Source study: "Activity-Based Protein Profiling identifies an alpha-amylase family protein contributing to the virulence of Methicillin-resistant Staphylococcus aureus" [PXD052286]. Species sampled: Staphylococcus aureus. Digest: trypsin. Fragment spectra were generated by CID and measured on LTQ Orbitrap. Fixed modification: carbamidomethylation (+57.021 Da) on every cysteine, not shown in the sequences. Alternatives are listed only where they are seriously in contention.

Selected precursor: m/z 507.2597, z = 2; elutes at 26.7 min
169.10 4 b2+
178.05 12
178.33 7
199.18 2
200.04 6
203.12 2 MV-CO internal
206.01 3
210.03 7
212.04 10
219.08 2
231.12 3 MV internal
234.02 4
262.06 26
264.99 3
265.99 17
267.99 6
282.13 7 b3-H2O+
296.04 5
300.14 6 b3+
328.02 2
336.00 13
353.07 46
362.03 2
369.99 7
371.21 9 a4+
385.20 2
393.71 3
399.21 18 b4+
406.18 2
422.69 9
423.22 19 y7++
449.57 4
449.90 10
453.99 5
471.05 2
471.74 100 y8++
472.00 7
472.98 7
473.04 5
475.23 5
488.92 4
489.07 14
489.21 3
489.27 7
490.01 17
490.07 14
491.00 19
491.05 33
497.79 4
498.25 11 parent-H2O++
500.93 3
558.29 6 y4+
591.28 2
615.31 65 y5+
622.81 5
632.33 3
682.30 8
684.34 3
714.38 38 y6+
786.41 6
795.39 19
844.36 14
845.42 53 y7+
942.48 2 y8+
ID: APMVGTFYK
Conf.: 0.99
Formula: C48H72N10O12S; Matched intensity: 45%; Order not fixed by the main ion series: T6-K9